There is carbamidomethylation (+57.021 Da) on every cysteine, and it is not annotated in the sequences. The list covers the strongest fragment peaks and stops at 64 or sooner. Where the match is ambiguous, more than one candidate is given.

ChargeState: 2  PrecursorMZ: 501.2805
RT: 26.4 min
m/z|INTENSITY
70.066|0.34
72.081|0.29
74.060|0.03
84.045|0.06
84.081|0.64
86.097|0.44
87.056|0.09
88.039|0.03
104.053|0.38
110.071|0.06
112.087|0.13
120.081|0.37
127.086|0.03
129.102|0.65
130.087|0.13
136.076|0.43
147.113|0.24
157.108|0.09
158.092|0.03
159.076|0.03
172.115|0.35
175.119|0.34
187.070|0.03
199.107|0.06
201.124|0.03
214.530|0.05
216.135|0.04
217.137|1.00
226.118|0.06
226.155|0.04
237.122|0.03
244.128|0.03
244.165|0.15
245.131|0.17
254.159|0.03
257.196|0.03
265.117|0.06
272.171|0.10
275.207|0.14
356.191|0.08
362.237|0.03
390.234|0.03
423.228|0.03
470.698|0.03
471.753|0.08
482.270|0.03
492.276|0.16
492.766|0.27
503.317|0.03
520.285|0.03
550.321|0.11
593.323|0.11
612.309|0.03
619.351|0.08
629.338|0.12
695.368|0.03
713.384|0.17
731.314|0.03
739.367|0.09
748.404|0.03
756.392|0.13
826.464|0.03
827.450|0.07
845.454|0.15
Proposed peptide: RPEVFPTR - very strong, 99%
Elemental formula: C45H72N14O12
Calculated mass: 1000.5454 Da
Precursor error: +1.0 ppm
Explained intensity: 30%
Bond coverage: 6 of 7
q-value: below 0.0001
Source protein: Mitochondrial-processing peptidase subunit beta (DPMN_120797, A0A9D4JT09)
Species: Dreissena polymorpha
Identified fragments: 175.119: y1, 520.285: y4, 619.351: y5, 748.404: y6, 845.454: y7, 423.228: y7++, 254.159: b2, 482.270: b4, 629.338: b5, 827.450: b7, 157.108: y1-H2O, 158.092: y1-NH3, 356.191: y3-NH3, 612.309: b5-NH3, 492.276: p-H2O++, 492.766: p-NH3++, 70.066: Imm-P, 72.081: Imm-V, 74.060: Imm-T, 84.045: Imm-E-H2O, 112.087: Imm-R-NH3, 120.081: Imm-F

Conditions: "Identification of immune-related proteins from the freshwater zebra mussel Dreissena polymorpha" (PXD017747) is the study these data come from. The analysed material came from Dreissena polymorpha. The digest was prepared with trypsin. Measurements were performed with Q Exactive HF as the instrument.